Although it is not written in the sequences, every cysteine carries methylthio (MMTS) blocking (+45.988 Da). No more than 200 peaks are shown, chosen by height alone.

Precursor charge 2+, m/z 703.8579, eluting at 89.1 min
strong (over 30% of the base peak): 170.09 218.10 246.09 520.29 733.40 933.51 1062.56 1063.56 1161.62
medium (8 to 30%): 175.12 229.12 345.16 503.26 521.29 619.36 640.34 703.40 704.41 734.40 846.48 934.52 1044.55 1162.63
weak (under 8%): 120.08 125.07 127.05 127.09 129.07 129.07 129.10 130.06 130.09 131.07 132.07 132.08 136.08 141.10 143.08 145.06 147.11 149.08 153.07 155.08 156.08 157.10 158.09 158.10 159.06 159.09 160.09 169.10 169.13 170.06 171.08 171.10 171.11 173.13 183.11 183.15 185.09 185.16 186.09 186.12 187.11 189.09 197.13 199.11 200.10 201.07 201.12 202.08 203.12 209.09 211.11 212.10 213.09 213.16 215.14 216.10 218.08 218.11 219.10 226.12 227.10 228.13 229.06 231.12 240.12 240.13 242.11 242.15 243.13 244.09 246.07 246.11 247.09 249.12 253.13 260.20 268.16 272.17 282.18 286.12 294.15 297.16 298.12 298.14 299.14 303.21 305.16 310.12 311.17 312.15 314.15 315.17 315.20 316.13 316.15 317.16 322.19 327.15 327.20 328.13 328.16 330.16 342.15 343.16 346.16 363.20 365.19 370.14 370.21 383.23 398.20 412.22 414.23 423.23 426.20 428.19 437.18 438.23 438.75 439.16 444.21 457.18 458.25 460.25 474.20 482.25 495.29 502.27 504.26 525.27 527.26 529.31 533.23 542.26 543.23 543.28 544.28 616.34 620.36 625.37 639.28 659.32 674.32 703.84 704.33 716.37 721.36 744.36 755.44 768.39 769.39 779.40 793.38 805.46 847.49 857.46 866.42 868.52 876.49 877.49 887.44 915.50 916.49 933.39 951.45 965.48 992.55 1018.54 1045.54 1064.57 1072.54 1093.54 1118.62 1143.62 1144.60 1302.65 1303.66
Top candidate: NMVESLNVPTFR, probability 0.99
PTMs: none; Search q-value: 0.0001
Assigned peaks: 175.12 y1, 322.19 y2, 423.23 y3, 520.29 y4, 619.36 y5, 733.40 y6, 846.48 y7, 933.51 y8, 1062.56 y9, 1161.62 y10, 246.09 b2, 345.16 b3, 474.20 b4, 674.32 b6, 158.09 y1-NH3, 305.16 y2-NH3, 502.27 y4-H2O, 503.26 y4-NH3, 716.37 y6-NH3, 915.50 y8-H2O, 916.49 y8-NH3, 458.25 y8-H2O++, 1044.55 y9-H2O, 1143.62 y10-H2O, 1144.60 y10-NH3, 229.06 b2-NH3, 327.15 b3-H2O, 328.13 b3-NH3, 457.18 b4-NH3, 543.23 b5-H2O, 218.10 a2, 317.16 a3, 169.13 internal VP-CO, 171.11 internal PT-CO, 173.13 internal SL-CO, 183.11 internal SL-H2O, 197.13 internal VP, 199.11 internal PT, 201.12 internal SL, 203.12 internal MV-CO, 211.11 internal VE-H2O, 228.13 internal LN, 229.12 internal VE, 231.12 internal MV, 249.12 internal TF, 297.16 internal SLN-H2O, 298.14 internal VES-H2O, 311.17 internal NVP, 312.15 internal ESL-H2O, 315.17 internal SLN, 316.15 internal VES, 327.20 internal LNV, 330.16 internal ESL, 412.22 internal NVPT, 414.23 internal SLNV, 444.21 internal ESLN, 120.08 immonium F, 219.10 a2 13C, 247.09 b2 13C, 346.16 b3 13C, 504.26 y4-NH3 13C, 521.29 y4 13C, 620.36 y5 13C, 734.40 y6 13C, 847.49 y7 13C, 934.52 y8 13C, 1063.56 y9 13C, 1162.63 y10 13C

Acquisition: The sample is from Marchantia polymorpha. Peptides were produced with trypsin as the protease. Setup: Orbitrap Exploris 480, HCD.